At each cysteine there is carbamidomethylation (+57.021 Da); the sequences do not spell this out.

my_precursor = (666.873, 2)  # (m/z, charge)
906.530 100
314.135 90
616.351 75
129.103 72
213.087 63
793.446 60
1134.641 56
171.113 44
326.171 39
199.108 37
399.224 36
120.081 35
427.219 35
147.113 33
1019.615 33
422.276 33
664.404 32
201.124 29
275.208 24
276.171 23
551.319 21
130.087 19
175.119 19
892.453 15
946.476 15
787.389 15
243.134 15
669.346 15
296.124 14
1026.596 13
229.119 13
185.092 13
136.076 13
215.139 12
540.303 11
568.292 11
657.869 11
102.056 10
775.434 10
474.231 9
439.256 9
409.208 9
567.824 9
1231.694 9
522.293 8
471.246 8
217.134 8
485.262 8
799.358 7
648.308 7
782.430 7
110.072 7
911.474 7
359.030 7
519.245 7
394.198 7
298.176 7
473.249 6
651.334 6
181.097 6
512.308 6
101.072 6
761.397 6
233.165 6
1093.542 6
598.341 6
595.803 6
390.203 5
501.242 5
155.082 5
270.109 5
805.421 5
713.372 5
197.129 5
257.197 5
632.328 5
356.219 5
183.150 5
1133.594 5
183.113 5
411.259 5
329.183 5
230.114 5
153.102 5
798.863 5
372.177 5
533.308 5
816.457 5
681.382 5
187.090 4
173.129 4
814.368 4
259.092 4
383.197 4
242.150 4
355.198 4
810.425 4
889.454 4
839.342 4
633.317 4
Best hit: TPDILEIEFKK, probability 99%
Mods: none; Molecular formula: C62H101N13O19; Theoretical neutral mass: 1331.7337 Da; Protein match: Argininosuccinate synthase (ASS1, P00966); Protein's organism: Homo sapiens; Measured neutral mass: 1331.731 Da; Order not shown by the fragments: none
Ions assigned:
- imm(E), 102.056
- imm(F), 120.081
- y1-H2O, 129.103
- y1-NH3, 130.087
- y1, 147.113
- a2, 171.113
- b2-H2O, 181.097
- int(PD-CO), 185.092
- b2, 199.108
- int(DI-CO), 201.124
- int(PD), 213.087
- int(LE-CO), 215.139
- int(DI), 229.119
- int(LE), 243.134
- y2-H2O, 257.197
- y2, 275.208
- int(FK), 276.171
- b3-H2O, 296.124
- b3, 314.135
- int(PDI), 326.171
- int(ILE), 356.219
- int(EIE), 372.177
- int(IEF), 390.203
- a4, 399.224
- b4-H2O, 409.208
- y3, 422.276
- b4, 427.219
- int(PDIL), 439.256
- int(DILE), 471.246
- int(LEIE), 485.262
- a5, 512.308
- int(EIEF), 519.245
- b5-H2O, 522.293
- y4-H2O, 533.308
- b5, 540.303
- y4, 551.319
- y9^2, 567.824
- y10^2, 616.351
- b6-H2O, 651.334
- parent-H2O^2, 657.869
- y5, 664.404
- b6, 669.346
- int(PDILEI), 681.382
- y6-H2O, 775.434
- b7, 782.430
- y6, 793.446
- y7, 906.530
- b8, 911.474
- y8, 1019.615
- y9, 1134.641
- y10, 1231.694

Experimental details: The sample derives from Homo sapiens. The sample: material: bladder tissue; method: LC-MS/MS, Q Exactive HF. The fragments were produced by HCD.